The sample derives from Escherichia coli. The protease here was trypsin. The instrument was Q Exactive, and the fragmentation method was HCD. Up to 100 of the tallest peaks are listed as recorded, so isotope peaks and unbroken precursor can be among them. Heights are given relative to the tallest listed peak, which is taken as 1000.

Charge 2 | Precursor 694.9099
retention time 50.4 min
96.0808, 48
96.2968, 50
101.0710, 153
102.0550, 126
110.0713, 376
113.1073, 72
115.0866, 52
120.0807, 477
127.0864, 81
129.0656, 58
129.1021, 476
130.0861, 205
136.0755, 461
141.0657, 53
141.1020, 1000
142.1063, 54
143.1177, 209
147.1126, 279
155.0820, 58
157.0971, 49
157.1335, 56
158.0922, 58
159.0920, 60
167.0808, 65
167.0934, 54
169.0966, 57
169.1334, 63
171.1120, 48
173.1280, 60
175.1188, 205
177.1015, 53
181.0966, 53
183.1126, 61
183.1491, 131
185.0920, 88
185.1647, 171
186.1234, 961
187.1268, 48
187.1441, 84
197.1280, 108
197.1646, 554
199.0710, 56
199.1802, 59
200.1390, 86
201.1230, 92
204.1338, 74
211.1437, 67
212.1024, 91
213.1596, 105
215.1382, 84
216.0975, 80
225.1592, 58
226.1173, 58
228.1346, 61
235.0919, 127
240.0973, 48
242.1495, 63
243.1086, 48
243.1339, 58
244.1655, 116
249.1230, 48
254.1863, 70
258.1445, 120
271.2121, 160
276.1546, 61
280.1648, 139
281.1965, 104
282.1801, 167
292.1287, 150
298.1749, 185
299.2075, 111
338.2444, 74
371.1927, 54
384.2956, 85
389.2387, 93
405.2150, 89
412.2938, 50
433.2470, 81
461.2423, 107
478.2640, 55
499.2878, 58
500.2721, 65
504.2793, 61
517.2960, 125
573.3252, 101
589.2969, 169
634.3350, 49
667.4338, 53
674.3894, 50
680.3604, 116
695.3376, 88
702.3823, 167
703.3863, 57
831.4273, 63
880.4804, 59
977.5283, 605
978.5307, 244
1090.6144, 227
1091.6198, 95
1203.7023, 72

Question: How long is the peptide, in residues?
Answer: Residue count: 11.

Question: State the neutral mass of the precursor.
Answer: 1387.805 Da [(m/z − 1.00728) × 2].

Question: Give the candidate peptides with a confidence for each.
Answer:
#1 (+57.02)-KLLPSLYQLEK (strong)
#2 K(+57.02)LLPSLYQLEK (very weak)
The doubt is over which residue is modified.

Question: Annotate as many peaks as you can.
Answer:
101.0710  Imm-Q
102.0550  Imm-E
129.1021  y1-H2O
130.0861  y1-NH3
136.0755  Imm-Y
147.1126  y1
186.1234  b1
187.1268  b1 13C
258.1445  y2-H2O
271.2121  a2
276.1546  y2
280.1648  LPS-H2O internal
281.1965  b2-H2O
282.1801  b2-NH3
298.1749  LPS internal
299.2075  b2
371.1927  QLE internal
384.2956  a3
389.2387  y3
405.2150  LYQ internal
412.2938  b3
461.2423  PSLY internal
499.2878  y4-H2O
500.2721  y4-NH3
517.2960  y4
589.2969  PSLYQ internal
680.3604  y5
702.3823  PSLYQL internal
703.3863  PSLYQL internal 13C
880.4804  y7
977.5283  y8
978.5307  y8 13C
1090.6144  y9
1091.6198  y9 13C
1203.7023  y10

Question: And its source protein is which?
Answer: Glucose-6-phosphate 1-dehydrogenase (zwf, Q8XCJ6), residues 25 to 35.

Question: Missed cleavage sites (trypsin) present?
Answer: 1: after K1.